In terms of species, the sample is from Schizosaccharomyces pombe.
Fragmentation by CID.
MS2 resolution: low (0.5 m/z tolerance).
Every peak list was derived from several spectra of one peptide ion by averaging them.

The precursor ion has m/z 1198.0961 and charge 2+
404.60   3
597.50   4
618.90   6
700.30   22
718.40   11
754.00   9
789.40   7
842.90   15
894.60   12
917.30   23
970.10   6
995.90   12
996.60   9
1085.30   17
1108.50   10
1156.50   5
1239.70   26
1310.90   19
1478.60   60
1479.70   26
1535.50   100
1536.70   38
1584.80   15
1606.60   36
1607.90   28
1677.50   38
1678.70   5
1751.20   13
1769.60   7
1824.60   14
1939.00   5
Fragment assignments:
ion	m/z
y(8)	894.60
y(10)	1108.50
y(11)	1239.70
y(14)	1478.60
y(15)	1535.50
y(16)	1606.60
y(17)	1677.50
y(18)	1824.60
y(19)	1939.00
y(19)^2+	970.10
b(6)	718.40
b(9)	917.30
b(11)	1085.30
b(12)	1156.50
b(6)-H2O	700.30
b(10)-H2O	996.60
b(18)-NH3	1769.60
y(14) M+1	1479.70
y(15) M+1	1536.70
y(17) M+1	1678.70
Best match: EEVVNFAAGPAAMITSVVEEFGK
Match confidence: very strong
Could also be: none
Calculated mass: 2394.1777 Da; Matched intensity: 78%; Cleavages seen: 10 of 22; From protein: Putative phosphoserine aminotransferase (SPAC1F12.07, Q10349); Location: 5-27